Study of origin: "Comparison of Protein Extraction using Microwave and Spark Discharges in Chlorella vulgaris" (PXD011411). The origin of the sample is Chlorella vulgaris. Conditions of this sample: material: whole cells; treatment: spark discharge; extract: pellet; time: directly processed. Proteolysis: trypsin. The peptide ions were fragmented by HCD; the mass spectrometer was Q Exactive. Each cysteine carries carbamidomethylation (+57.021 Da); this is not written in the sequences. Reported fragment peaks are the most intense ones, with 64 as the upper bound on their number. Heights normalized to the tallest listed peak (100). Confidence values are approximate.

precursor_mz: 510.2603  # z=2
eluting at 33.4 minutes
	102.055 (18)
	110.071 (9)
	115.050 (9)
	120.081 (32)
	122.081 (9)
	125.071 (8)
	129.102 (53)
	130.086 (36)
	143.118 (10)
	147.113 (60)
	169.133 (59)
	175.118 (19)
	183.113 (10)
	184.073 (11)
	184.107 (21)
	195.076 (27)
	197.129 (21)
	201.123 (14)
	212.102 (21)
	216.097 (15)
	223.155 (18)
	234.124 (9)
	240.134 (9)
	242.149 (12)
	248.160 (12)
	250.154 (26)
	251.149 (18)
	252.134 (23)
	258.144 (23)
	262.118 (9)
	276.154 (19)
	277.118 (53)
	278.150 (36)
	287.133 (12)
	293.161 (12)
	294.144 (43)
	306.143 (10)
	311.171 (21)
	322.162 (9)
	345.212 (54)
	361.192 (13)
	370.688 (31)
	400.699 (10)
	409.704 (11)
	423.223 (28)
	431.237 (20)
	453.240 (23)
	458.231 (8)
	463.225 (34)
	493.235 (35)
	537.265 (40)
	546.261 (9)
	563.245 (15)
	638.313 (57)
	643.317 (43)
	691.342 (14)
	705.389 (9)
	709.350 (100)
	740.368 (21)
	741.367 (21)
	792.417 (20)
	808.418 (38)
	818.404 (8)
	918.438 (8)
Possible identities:
* NPVATNFEK 99%
Mods: none; Error: -2.3 ppm; Matched intensity: 57%; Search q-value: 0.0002; From protein: Photosystem I P700 chlorophyll a apoprotein A1 (psaA, P56341); Residues: 20-28; Organism: Chlorella vulgaris
Ion assignments: 709.350 = y6; 147.113 = y1; 169.133 = PV-CO internal; 638.313 = y5; 277.118 = FE internal; 129.102 = y1-H2O; 294.144 = b3-NH3; 537.265 = y4; 808.418 = y7; 130.086 = y1-NH3; 120.081 = F immonium; 423.223 = y3; 195.076 = b2-NH3; 453.240 = y8^2+; 258.144 = y2-H2O; 197.129 = PV internal; 184.107 = a2; 311.171 = b3; 212.102 = b2; 276.154 = y2; 102.055 = E immonium; 216.097 = TN internal; 691.342 = y6-H2O; 287.133 = ATN internal; 293.161 = b3-H2O; 234.124 = NF-CO internal; 262.118 = NF internal